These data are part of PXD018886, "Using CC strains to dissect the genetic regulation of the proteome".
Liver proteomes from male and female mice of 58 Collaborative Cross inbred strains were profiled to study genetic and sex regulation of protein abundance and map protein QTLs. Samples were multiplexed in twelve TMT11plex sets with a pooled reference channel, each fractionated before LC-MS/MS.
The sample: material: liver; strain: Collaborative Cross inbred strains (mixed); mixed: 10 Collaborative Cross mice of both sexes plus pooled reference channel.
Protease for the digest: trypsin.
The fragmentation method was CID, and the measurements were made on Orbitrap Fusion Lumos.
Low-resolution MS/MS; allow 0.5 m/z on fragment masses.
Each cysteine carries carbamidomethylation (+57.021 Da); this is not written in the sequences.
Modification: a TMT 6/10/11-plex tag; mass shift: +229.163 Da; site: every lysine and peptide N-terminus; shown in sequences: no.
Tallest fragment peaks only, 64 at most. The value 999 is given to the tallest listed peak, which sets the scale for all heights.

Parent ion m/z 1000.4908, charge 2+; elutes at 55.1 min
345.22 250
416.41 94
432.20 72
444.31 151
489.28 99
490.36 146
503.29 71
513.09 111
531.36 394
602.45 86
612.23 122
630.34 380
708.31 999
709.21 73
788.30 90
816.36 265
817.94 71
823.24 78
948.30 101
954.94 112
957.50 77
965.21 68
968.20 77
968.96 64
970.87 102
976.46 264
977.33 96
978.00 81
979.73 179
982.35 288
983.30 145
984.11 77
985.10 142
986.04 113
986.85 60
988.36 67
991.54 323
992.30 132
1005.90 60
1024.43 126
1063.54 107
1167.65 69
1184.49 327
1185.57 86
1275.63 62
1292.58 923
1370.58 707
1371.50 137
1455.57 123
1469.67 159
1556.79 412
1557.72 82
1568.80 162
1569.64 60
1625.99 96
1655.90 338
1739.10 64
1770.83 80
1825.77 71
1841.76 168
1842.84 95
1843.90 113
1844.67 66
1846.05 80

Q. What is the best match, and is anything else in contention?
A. {"DVSVWCSNDYLGISR": 0.99}

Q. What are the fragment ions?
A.
- b1, 345.22
- a2, 416.41
- y4, 432.20
- b2, 444.31
- a3, 503.29
- y9++ or b3-H2O, 513.09
- b3, 531.36
- a4, 602.45
- b4-H2O, 612.23
- b4, 630.34
- y6, 708.31
- y6 isotope, 709.21
- a5, 788.30
- b5, 816.36
- y7, 823.24
- a6, 948.30
- b6, 976.46
- b6 isotope, 977.33
- p-H2O++, 991.54
- y9, 1024.43
- b7, 1063.54
- y10-NH3, 1167.65
- y10, 1184.49
- y10 isotope, 1185.57
- b9-NH3, 1275.63
- b9, 1292.58
- y11, 1370.58
- y11 isotope, 1371.50
- b10, 1455.57
- y12, 1469.67
- y13, 1556.79
- y13 isotope, 1557.72
- b11, 1568.80
- b11 isotope, 1569.64
- y14, 1655.90
- b14, 1825.77